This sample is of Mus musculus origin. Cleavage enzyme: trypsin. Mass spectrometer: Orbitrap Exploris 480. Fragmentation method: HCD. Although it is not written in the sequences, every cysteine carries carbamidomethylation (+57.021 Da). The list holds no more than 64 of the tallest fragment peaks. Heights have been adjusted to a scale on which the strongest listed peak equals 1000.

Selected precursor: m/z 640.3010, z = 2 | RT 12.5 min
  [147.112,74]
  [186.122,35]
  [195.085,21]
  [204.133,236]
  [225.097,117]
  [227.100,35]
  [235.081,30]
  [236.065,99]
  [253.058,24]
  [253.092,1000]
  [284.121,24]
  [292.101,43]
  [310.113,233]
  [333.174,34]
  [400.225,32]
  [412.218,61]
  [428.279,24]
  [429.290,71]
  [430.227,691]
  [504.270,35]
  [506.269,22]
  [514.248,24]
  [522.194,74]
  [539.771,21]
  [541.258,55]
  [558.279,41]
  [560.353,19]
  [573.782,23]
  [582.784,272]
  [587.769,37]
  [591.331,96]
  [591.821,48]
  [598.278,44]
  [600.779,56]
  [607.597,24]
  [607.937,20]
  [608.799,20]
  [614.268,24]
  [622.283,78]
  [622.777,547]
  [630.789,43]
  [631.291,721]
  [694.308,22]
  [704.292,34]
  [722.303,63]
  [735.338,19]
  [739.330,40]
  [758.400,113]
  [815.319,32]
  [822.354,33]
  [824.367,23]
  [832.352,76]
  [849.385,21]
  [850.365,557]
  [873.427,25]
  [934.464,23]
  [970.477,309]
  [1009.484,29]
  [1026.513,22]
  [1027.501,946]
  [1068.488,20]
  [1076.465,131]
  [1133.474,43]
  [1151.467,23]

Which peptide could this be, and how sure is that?
DHGPN(+0.98)SLQPEGK [confident, 99%]

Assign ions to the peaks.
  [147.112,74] y1
  [186.122,35] y2-H2O
  [195.085,21] HG internal
  [204.133,236] y2
  [225.097,117] a2
  [227.100,35] PE internal
  [235.081,30] b2-H2O
  [236.065,99] none
  [253.058,24] none
  [253.092,1000] b2
  [284.121,24] PEG internal
  [292.101,43] b3-H2O
  [310.113,233] b3
  [333.174,34] y3
  [400.225,32] none
  [412.218,61] y4-H2O
  [428.279,24] none
  [429.290,71] none
  [430.227,691] y4
  [504.270,35] none
  [506.269,22] none
  [514.248,24] y10 2+
  [522.194,74] b5
  [539.771,21] none
  [541.258,55] y5-NH3
  [558.279,41] y5
  [560.353,19] none
  [573.782,23] y11-H2O 2+
  [582.784,272] y11 2+
  [587.769,37] none
  [591.331,96] none
  [591.821,48] none
  [598.278,44] none
  [600.779,56] none
  [607.597,24] none
  [607.937,20] none
  [608.799,20] none
  [614.268,24] none
  [622.283,78] none
  [622.777,547] none
  [630.789,43] none
  [631.291,721] prec-H2O 2+
  [694.308,22] a7
  [704.292,34] b7-H2O
  [722.303,63] b7
  [735.338,19] none
  [739.330,40] none
  [758.400,113] y7
  [815.319,32] none
  [822.354,33] none
  [824.367,23] none
  [832.352,76] b8-H2O
  [849.385,21] none
  [850.365,557] b8
  [873.427,25] y8
  [934.464,23] none
  [970.477,309] y9
  [1009.484,29] y10-H2O
  [1026.513,22] none
  [1027.501,946] y10
  [1068.488,20] none
  [1076.465,131] b10
  [1133.474,43] b11
  [1151.467,23] none